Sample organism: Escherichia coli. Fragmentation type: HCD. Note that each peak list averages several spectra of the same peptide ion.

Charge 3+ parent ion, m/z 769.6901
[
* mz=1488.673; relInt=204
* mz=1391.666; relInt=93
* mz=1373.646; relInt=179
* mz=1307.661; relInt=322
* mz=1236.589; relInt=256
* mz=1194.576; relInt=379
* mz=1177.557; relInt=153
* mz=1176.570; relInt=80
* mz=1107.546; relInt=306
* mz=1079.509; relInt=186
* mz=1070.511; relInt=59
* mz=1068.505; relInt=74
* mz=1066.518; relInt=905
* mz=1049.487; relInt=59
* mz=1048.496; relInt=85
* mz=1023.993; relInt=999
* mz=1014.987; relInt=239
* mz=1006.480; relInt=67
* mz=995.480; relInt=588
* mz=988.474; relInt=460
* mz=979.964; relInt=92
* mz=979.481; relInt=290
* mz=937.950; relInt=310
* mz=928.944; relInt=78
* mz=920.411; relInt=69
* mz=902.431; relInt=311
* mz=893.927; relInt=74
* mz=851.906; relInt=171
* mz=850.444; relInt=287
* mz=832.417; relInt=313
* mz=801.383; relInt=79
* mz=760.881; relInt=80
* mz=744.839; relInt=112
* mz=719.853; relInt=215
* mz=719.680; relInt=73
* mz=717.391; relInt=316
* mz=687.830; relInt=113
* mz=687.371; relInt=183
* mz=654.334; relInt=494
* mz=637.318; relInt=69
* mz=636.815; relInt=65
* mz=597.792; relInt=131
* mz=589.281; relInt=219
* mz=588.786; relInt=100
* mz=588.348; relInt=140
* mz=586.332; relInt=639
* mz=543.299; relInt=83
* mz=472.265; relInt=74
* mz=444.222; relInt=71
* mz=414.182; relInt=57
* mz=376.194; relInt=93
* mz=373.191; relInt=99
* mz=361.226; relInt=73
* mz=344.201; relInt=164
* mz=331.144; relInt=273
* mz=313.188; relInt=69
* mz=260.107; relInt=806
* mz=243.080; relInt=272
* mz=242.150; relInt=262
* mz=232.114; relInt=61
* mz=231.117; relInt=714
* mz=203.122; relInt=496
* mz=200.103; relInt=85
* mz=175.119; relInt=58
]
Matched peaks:
- 175.119: y1
- 376.194: y3
- 586.332: y5
- 850.444: y7
- 979.481: y8
- 1107.546: y9
- 1236.589: y10
- 1373.646: y11
- 1488.673: y12
- 744.839: y12^2+
- 801.383: y13^2+
- 851.906: y14^2+
- 902.431: y15^2+
- 937.950: y16^2+
- 988.474: y17^2+
- 1023.993: y18^2+
- 928.944: y16-H2O^2+
- 979.964: y17-NH3^2+
- 1014.987: y18-H2O^2+
- 1079.509: y19-H2O^2+
- 243.080: b2-H2O
Suggested sequence: MQ(deam)ATATTLDHEQEYTPINSR
Estimated confidence: 99%
Alternatives: none found
Mods: deamidation on Q2
Calculated mass: 2306.0485 Da
Share of listed intensity explained: 39%
Stretches of unproven order: M1-Q2, Y14-T15, P16-I17, N18-S19